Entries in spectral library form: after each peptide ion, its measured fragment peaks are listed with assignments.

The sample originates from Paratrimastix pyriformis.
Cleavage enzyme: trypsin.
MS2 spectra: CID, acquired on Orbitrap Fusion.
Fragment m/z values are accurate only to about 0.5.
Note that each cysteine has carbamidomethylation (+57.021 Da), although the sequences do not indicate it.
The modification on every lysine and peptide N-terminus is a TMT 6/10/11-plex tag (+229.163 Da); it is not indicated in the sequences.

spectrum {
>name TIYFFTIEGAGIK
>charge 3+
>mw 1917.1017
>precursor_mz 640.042
m/z	интенсивность	отнесение
376.28	58	y1
377.27	10	y1 iso1
489.43	19	y2
490.38	4	y2 iso1
493.01	3	b6-H2O++
501.77	2
545.65	2
546.40	30	y3
547.40	9	y3 iso1
549.14	7
549.76	8	b7-H2O++ or b7-NH3++
558.60	9	b7++
607.46	2
614.05	2
617.37	3	y4
618.45	2
622.64	10
623.29	13	b8++
628.63	1
629.62	1
634.22	6	p-H2O+++
651.58	25	b9++
674.42	11	y5
675.42	4	y5 iso1
678.44	1
687.17	50	b10++
715.69	67	b11++
717.28	2
754.40	2	b4
758.38	2
772.31	100	b12++
803.55	4	y6
804.61	2	y6 iso1
901.46	3	b5
902.36	1	b5 iso1
984.50	2
985.47	2
1002.60	3	b6
1003.55	1	b6 iso1
1115.66	2	b7
}
Confidence in the match: secure, 99%